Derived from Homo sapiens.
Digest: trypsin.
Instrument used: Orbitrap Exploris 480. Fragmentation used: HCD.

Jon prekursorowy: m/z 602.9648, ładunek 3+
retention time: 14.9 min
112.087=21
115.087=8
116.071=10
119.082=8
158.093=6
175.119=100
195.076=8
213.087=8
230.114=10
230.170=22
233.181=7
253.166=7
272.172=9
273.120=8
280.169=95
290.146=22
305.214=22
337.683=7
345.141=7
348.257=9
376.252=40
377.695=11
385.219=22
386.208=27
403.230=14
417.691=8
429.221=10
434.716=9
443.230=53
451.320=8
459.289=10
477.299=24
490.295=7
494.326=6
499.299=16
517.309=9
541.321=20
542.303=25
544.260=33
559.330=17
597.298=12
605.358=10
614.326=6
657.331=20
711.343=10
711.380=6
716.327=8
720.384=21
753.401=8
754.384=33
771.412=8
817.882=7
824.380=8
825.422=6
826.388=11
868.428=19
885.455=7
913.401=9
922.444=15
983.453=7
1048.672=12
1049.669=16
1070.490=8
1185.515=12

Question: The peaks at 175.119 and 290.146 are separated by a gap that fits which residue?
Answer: Spacing 115.027 -> aspartate (D), residue mass 115.027.

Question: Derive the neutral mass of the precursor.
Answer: 1805.873 Da, i.e. (m/z − 1.00728) × 3.

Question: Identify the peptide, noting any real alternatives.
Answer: [TMTpro]-ATQDSDNPDLRDR, probability 0.99

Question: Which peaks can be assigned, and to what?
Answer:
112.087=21 imm. R-NH3
115.087=8 ?
116.071=10 ?
119.082=8 ?
158.093=6 y1-NH3
175.119=100 y1
195.076=8 ?
213.087=8 int(PD)
230.114=10 int(TQ)
230.170=22 ?
233.181=7 ?
253.166=7 ?
272.172=9 ?
273.120=8 y2-NH3
280.169=95 y4^2
290.146=22 y2
305.214=22 tag ion
337.683=7 y5^2
345.141=7 int(TQD)
348.257=9 a1
376.252=40 b1
377.695=11 y6-NH3^2
385.219=22 int(DLR)
386.208=27 y6^2
403.230=14 ?
417.691=8 ?
429.221=10 y3-NH3
434.716=9 y7-NH3^2
443.230=53 y7^2
451.320=8 ?
459.289=10 b2-H2O
477.299=24 b2
490.295=7 ?
494.326=6 ?
499.299=16 ?
517.309=9 ?
541.321=20 y4-H2O
542.303=25 y4-NH3
544.260=33 y9^2
559.330=17 y4
597.298=12 precursor-NH3^3
605.358=10 b3
614.326=6 ?
657.331=20 y5-NH3
711.343=10 ?
711.380=6 ?
716.327=8 y12^2
720.384=21 b4
753.401=8 y6-H2O
754.384=33 y6-NH3
771.412=8 y6
817.882=7 ?
824.380=8 ?
825.422=6 ?
826.388=11 ?
868.428=19 y7-NH3
885.455=7 y7
913.401=9 ?
922.444=15 b6
983.453=7 y8-NH3
1048.672=12 ?
1049.669=16 ?
1070.490=8 y9-NH3
1185.515=12 y10-NH3

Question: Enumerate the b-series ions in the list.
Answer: b1, b2, b3, b4 and b6.

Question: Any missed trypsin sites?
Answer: The sequence shows 1: after R11.